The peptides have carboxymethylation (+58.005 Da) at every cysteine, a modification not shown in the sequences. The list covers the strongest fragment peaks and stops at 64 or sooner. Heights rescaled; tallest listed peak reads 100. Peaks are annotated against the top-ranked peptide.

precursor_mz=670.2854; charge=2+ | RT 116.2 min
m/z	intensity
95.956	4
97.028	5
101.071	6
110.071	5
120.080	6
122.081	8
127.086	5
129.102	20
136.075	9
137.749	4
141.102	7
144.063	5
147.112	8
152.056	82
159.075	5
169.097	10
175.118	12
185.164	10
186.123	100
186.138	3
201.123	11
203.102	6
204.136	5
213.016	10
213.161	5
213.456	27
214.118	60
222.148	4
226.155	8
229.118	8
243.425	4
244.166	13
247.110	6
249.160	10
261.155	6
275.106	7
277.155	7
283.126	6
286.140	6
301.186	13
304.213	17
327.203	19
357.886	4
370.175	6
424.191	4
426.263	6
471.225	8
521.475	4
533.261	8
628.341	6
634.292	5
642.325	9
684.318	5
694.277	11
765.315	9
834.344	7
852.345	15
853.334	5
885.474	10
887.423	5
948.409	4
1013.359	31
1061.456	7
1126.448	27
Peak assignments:
| m/z | ion |
|---|---|
| 147.112 | y1 |
| 204.136 | y2 |
| 261.155 | y3 |
| 533.261 | y6 |
| 694.277 | y7 |
| 765.315 | y8 |
| 852.345 | y9 |
| 1013.359 | y10 |
| 1126.448 | y11 |
| 214.118 | b2 |
| 327.203 | b3 |
| 129.102 | y1-H2O |
| 834.344 | y9-H2O |
| 186.123 | a2 |
| 101.071 | Imm-Q |
Sequence: NVLCSACSGQGGK
Probability correct: 0.99
Not ruled out: n/a
PTMs: only the fixed ones | Theoretical neutral mass: 1338.5544 Da | Mass error: +1.4 ppm | Explained intensity: 43% | Backbone bonds with an ion: 9 of 12 | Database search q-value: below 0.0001 | Order not shown by the fragments: N1-V2, S8-Q10

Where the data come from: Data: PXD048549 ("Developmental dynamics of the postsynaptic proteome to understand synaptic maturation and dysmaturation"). Organisms in this study: Callithrix jacchus and Mus musculus. The study tracks how the protein composition of the postsynaptic density changes during brain development in mice (2 to 12 weeks) and common marmosets (0 to 24 months) using label-free proteomics of purified postsynaptic density fractions. This dataset holds a single marmoset brain run, so it supports no within-dataset comparison. Sample details: health: normal; time: adult; extract: postsynaptic density fraction. Peptides were generated by digestion with trypsin. Acquisition: HCD on Q Exactive HF-X.